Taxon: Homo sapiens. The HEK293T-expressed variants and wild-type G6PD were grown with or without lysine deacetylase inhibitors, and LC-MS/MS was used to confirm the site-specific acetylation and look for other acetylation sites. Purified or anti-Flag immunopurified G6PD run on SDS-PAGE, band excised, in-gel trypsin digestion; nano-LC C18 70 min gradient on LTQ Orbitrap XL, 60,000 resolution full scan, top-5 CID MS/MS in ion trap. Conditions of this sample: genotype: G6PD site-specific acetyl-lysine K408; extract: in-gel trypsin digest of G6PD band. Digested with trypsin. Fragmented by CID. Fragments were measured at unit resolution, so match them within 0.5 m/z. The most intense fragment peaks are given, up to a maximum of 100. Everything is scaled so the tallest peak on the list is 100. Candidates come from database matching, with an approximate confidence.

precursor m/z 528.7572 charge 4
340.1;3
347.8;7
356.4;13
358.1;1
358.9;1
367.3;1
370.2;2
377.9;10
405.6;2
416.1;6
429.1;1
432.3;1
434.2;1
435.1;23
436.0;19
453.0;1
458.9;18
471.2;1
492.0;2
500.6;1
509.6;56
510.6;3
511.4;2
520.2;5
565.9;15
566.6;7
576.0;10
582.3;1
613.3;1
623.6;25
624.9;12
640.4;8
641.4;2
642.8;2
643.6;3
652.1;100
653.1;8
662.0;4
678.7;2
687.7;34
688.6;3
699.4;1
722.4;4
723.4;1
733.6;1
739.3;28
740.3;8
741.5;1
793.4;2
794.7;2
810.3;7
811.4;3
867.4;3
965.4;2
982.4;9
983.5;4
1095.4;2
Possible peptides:
#1 ELHEAHPWFEFLVQC(pam)R, probability 30%
Marked peaks: 509.6 (b4), 982.4 (b8-H2O), 510.6 (b4 isotope), 983.5 (b8-H2O isotope)